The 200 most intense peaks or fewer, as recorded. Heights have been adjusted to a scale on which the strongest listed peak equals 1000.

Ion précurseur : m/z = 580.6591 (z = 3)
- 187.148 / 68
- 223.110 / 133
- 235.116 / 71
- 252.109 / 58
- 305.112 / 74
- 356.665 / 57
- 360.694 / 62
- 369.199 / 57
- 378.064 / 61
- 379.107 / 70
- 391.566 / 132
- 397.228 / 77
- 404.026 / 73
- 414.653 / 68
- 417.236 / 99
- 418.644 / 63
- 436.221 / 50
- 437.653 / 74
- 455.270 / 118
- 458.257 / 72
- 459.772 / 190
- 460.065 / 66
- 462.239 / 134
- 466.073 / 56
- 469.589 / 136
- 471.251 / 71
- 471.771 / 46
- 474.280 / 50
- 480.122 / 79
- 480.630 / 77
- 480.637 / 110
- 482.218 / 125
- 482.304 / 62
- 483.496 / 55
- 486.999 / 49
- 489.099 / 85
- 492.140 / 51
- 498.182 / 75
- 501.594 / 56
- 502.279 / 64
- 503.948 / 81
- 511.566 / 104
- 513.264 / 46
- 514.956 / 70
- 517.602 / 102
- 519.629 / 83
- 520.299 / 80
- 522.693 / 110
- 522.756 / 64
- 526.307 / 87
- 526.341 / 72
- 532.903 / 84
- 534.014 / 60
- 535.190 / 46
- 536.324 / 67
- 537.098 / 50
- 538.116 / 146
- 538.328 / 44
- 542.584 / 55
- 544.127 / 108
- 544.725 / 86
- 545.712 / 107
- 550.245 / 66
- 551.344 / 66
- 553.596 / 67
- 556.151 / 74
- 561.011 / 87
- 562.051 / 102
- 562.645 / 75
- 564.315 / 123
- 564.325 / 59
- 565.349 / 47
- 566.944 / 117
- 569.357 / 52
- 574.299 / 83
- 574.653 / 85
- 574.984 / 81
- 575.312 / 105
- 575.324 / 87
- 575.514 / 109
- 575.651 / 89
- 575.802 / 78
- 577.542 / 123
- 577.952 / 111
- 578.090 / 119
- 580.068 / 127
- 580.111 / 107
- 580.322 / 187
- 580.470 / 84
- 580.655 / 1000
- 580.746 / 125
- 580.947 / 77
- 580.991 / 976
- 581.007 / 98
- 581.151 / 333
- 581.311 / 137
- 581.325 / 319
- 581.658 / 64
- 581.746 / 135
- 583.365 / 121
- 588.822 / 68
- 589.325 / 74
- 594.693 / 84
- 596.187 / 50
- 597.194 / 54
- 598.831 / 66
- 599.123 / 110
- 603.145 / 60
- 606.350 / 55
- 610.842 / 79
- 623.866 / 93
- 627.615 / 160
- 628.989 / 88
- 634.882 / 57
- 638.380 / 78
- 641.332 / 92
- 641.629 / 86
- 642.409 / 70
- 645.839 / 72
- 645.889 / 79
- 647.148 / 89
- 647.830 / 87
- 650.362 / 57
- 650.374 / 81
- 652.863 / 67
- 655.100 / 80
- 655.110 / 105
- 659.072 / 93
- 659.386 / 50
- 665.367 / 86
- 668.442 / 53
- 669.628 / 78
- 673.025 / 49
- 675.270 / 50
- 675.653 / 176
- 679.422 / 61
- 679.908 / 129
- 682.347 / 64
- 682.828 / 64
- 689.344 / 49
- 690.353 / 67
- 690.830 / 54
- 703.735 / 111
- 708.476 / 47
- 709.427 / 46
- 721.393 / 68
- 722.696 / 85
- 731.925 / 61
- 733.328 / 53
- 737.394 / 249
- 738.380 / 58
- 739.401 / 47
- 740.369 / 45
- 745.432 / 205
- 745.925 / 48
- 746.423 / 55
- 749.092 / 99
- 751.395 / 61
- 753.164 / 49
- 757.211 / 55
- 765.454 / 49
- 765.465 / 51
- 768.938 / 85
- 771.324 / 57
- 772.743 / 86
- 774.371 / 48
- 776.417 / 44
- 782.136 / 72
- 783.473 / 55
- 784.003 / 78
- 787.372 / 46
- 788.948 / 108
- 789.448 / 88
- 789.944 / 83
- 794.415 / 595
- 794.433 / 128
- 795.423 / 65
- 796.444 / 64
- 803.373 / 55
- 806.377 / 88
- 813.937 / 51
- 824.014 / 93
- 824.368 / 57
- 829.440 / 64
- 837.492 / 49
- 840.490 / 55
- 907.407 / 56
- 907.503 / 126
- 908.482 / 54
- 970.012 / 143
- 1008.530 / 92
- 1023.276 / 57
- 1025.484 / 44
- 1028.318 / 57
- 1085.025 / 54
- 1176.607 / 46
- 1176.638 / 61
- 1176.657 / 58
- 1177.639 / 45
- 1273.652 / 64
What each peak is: 536.324 -> y(4); 650.374 -> y(5) +N; 737.394 -> y(6) +S; 369.199 -> y(6)(2+); 794.415 -> y(7) +G; 907.503 -> y(8) +L; 1008.530 -> y(9) +T; 1176.638 -> y(11) +PA; 588.822 -> y(11)(2+); 652.863 -> y(12)(2+) +K; 745.432 -> y(14)(2+) +GK; 788.948 -> y(15)(2+) +S; 436.221 -> b(4); 564.315 -> b(5) +K; 417.236 -> b(8)(2+) +PAT; 502.279 -> b(10)(2+) +LG; 360.694 -> y(6)-NH3(2+); 776.417 -> y(7)-H2O; 223.110 -> a(2); 574.653 -> precursor-H2O(3+); 580.655 -> precursor(3+); 574.984 -> precursor-H2O(3+)+i; 580.991 -> precursor(3+)+i; 589.325 -> y(11)(2+)+i; 789.448 -> y(15)(2+)+i; 789.944 -> y(15)(2+)+2i; 795.423 -> y(7)+i; 1177.639 -> y(11)+i
Suggested sequence: YSGKKPATLGSNTRLF (0.99)
Calculated mass: 1738.9366 Da; Mass error: +10.8 ppm; Intensity explained: 26%; Backbone bonds with an ion: 10 of 15; Protein: UDP-glucuronosyltransferase 2A3 (Ugt2a3, Q8BWQ1); Location: 339-354; Protein's organism: Mus musculus; Order not fixed by the main ion series: G3-K4, P6-A7, T13-F16

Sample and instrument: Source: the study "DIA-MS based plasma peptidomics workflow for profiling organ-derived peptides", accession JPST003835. In terms of species, the sample is from Mus musculus. Conditions of this sample: material: liver; extract: endogenous peptide extract. No digest: the peptides were measured without adding a protease. These spectra were measured on timsTOF HT.